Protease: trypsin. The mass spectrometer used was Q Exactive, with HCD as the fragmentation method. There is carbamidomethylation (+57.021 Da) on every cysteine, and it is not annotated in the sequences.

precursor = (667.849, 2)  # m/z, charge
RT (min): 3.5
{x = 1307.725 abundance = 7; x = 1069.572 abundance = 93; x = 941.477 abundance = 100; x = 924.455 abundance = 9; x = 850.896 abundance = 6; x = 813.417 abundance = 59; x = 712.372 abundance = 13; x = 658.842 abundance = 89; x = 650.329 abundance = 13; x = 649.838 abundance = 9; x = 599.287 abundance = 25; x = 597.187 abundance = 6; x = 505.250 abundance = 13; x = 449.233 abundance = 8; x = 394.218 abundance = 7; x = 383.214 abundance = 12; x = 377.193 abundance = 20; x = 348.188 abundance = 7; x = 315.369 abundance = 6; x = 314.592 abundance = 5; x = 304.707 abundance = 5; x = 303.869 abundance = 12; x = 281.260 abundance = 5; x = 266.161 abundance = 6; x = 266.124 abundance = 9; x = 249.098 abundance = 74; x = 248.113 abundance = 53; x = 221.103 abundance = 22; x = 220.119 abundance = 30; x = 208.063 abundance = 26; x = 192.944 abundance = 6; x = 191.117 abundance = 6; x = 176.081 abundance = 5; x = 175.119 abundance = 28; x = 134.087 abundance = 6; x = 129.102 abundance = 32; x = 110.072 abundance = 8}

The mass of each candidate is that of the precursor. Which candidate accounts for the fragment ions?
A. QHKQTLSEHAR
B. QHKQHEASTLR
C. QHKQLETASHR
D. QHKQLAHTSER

Option A. Ion types: b and y; matched: 9 for A, 6 for B, 6 for C and 6 for D.

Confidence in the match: 0.99
Identified fragments: Imm-H = 110.072; y1 = 175.119; b2-H2O = 248.113; b2-NH3 = 249.098; b2 = 266.124; internal-HK = 266.161; b3-NH3 = 377.193; y3 = 383.214; b3 = 394.218; b4-NH3 = 505.250; y5 = 599.287; p-H2O++ = 658.842; y6 = 712.372; y7 = 813.417; y8-NH3 = 924.455; y8 = 941.477; y9 = 1069.572